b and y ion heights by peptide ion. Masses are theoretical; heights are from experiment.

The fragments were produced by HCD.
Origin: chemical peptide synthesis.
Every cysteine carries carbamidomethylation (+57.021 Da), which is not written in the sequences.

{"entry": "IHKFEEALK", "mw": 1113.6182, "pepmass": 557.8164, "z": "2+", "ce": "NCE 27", "peaks": [[147.11, 14, "y1"], [251.15, 71, "b2"], [260.20, 5, "y2"], [331.23, 5, "y3"], [379.25, 5, "b3"], [428.22, 2, "b7++"], [460.28, 2, "y4"], [484.76, 2, "b8++"], [501.27, 99, "y8++"], [526.31, 2, "b4"], [589.32, 2, "y5"], [655.36, 2, "b5"], [736.39, 35, "y6"], [855.44, 9, "b7"], [864.48, 100, "y7"], [968.52, 10, "b8"], [1001.54, 4, "y8"]]}

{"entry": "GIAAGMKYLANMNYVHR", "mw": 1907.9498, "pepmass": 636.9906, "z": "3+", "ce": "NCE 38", "peaks": [[171.11, 100, "b2"], [175.12, 85, "y1"], [242.15, 59, "b3"], [287.66, 2, "y4++"], [312.18, 50, "y2"], [313.19, 9, "b4"], [370.21, 6, "b5"], [411.25, 43, "y3"], [501.25, 7, "b6"], [574.31, 59, "y4"], [629.34, 7, "b7"], [688.35, 83, "y5"], [704.86, 7, "y11++"], [792.41, 25, "b8"], [819.39, 44, "y6"], [834.41, 3, "y14++"], [869.93, 2, "y15++"], [905.49, 9, "b9"], [933.44, 59, "y7"], [976.53, 5, "b10"], [1004.47, 85, "y8"], [1090.57, 6, "b11"], [1117.56, 63, "y9"], [1280.62, 62, "y10"], [1408.72, 11, "y11"]]}

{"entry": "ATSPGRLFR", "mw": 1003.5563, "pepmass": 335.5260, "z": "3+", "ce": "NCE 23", "peaks": [[173.09, 7, "b2"], [175.12, 2, "y1"], [324.70, 2, "y5++"], [373.23, 33, "y6++"], [416.74, 100, "y7++"], [467.27, 48, "y8++"]]}

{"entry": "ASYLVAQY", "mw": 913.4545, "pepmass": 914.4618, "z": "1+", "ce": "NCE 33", "peaks": [[159.08, 3, "b2"], [182.08, 1, "y1"], [310.14, 17, "y2"], [322.14, 100, "b3"], [381.18, 8, "y3"], [435.22, 100, "b4"], [480.25, 3, "y4"], [534.29, 28, "b5"], [605.33, 8, "b6"], [733.39, 3, "b7"]]}